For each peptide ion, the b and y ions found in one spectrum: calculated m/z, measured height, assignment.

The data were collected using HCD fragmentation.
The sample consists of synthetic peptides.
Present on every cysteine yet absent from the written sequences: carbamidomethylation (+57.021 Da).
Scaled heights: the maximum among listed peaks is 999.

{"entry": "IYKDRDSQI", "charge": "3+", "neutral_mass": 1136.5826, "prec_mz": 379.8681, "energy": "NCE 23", "productMz": [132.102, 277.155, 396.206, 431.225, 439.722, 503.751, 512.757, 733.348, 878.437], "h": [298, 184, 115, 111, 149, 999, 410, 28, 23], "ion": ["y1+", "b2+", "b6++", "y7++", "b7++", "b8++", "y8++", "y6+", "b7+"]}

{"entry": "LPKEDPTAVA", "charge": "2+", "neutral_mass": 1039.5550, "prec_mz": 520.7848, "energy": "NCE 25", "productMz": [189.123, 211.144, 260.160, 339.239, 391.208, 426.727, 458.261, 464.243, 468.282, 476.261, 573.288, 583.309, 680.361, 781.409, 830.425, 852.446, 927.478, 951.515], "h": [319, 17, 28, 10, 51, 720, 63, 104, 11, 661, 4, 76, 8, 102, 37, 999, 77, 40], "ion": ["y2+", "b2+", "y3+", "b3+", "b7++", "b8++", "y5+", "y9++", "b4+", "b9++", "y6+", "b5+", "b6+", "b7+", "y8+", "b8+", "y9+", "b9+"]}

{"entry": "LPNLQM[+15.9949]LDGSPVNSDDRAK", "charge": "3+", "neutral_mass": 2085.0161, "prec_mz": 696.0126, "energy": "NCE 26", "productMz": [147.113, 211.144, 245.143, 325.187, 346.172, 374.251, 403.194, 438.271, 452.728, 489.278, 501.254, 544.770, 566.330, 573.281, 604.305, 630.794, 687.336, 691.337, 713.365, 760.854, 805.380, 824.883, 826.449, 881.425, 904.448, 934.944, 938.447, 941.476, 970.463, 986.973, 998.498, 1001.501, 1085.530, 1145.555, 1281.651], "h": [20, 92, 42, 128, 22, 106, 191, 114, 13, 72, 999, 89, 109, 289, 60, 93, 152, 239, 128, 168, 596, 284, 58, 203, 153, 18, 441, 155, 58, 119, 77, 309, 352, 42, 25], "ion": ["y1+", "b2+", "y4++", "b3+", "y6++", "y3+", "y7++", "b4+", "y8++", "y4+", "y9++", "y10++", "b5+", "y11++", "y5+", "y12++", "y13++", "y6+", "b6+", "y14++", "y7+", "y15++", "b7+", "y16++", "y8+", "b17++", "y17++", "b8+", "b18++", "y18++", "b9+", "y9+", "b10+", "y11+", "b12+"]}

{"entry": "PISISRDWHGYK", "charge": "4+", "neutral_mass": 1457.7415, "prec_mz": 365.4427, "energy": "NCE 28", "productMz": [147.113, 211.144, 252.632, 298.176, 310.176, 345.672, 364.858, 367.198, 383.865, 385.214, 387.865, 403.185, 416.876, 438.219, 454.570, 481.236, 504.257, 524.752, 575.294, 581.294, 624.810, 690.336, 769.420, 805.363, 1048.496], "h": [210, 98, 70, 26, 97, 221, 53, 343, 23, 92, 41, 7, 323, 18, 69, 12, 125, 451, 19, 263, 999, 41, 10, 15, 9], "ion": ["y1+", "b2+", "y4++", "b3+", "y2+", "y5++", "b9+++", "y3+", "b10+++", "b7++", "y9+++", "y6++", "y10+++", "b11+++", "y11+++", "y7++", "y4+", "y8++", "b10++", "y9++", "y10++", "y5+", "b7+", "y6+", "y8+"]}